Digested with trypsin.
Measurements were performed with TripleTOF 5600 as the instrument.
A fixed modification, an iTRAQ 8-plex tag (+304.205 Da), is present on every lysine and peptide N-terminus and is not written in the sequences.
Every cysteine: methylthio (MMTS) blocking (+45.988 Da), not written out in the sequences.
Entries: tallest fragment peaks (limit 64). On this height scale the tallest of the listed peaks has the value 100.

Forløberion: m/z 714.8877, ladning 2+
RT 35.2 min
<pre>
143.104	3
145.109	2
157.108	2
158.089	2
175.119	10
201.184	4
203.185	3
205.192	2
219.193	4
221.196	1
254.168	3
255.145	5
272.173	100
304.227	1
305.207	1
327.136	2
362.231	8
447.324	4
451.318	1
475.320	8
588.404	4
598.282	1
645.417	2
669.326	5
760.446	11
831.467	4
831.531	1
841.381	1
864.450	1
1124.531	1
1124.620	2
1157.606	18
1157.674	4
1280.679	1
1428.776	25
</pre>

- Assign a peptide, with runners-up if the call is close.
  GLLGDAPNDPR, probability 99%

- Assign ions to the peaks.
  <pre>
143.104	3 n/a
145.109	2 n/a
157.108	2 y1-H2O
158.089	2 y1-NH3
175.119	10 y1
201.184	4 n/a
203.185	3 n/a
205.192	2 n/a
219.193	4 n/a
221.196	1 n/a
254.168	3 n/a
255.145	5 y2-NH3
272.173	100 y2
304.227	1 n/a
305.207	1 n/a
327.136	2 n/a
362.231	8 b1
447.324	4 a2
451.318	1 n/a
475.320	8 b2
588.404	4 b3
598.282	1 n/a
645.417	2 b4
669.326	5 y6
760.446	11 b5
831.467	4 n/a
831.531	1 n/a
841.381	1 y8
864.450	1 n/a
1124.531	1 n/a
1124.620	2 n/a
1157.606	18 b9
1157.674	4 n/a
1280.679	1 n/a
1428.776	25 precursor
</pre>

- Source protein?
  Cleavage stimulation factor subunit 2 (CSTF2, P33240), residues 320 to 330 (not unique: other genes encoding it, 1).